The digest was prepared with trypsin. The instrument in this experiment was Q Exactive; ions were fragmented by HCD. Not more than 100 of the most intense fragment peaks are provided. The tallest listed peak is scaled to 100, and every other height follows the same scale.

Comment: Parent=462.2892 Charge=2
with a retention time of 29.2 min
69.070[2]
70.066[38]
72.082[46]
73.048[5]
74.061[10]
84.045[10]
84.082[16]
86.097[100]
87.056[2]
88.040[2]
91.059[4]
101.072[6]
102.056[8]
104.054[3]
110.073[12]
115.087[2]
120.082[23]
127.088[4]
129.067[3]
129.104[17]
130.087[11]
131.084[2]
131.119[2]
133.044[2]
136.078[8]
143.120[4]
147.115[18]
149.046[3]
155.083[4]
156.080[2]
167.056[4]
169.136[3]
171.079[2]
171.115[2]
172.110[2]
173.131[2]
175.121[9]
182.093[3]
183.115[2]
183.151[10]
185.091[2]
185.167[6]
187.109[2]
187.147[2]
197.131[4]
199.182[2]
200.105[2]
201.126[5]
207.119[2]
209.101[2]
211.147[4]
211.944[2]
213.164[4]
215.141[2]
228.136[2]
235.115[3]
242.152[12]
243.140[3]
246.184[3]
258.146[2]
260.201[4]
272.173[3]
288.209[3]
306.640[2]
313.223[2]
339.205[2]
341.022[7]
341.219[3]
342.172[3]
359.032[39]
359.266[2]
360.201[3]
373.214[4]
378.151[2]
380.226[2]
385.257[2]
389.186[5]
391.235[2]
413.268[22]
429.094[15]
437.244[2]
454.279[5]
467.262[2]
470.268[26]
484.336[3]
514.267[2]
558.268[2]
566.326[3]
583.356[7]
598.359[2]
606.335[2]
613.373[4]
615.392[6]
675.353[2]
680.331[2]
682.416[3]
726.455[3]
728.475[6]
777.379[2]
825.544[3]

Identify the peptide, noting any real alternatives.
AGLVIPPEK
Assignment confidence: almost certain, 99%

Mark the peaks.
147.12 [y1], 373.21 [y3], 470.27 [y4], 583.36 [y5], 682.42 [y6], 129.07 [b2], 242.15 [b3], 341.22 [b4], 129.10 [y1-H2O], 130.09 [y1-NH3], 258.15 [y2-H2O], 566.33 [y5-NH3], 101.07 [a2], 143.12 [internal GL-CO], 171.12 [internal GL], 183.15 [internal IP-CO], 211.15 [internal IP], 437.24 [internal IPPE], 70.07 [imm(P)], 72.08 [imm(V)], 84.05 [imm(E-H2O)], 84.08 [imm(K-NH3)], 86.10 [imm(L/I)], 102.06 [imm(E)]

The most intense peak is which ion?
The ion at m/z 86.097 is imm(L/I), corresponding to the immonium ion of leucine or isoleucine.

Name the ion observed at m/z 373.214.
The ion y3 gives the peak at m/z 373.214; it corresponds to the last 3 residues (PEK), charge 1+.

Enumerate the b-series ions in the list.
b2, b3 and b4.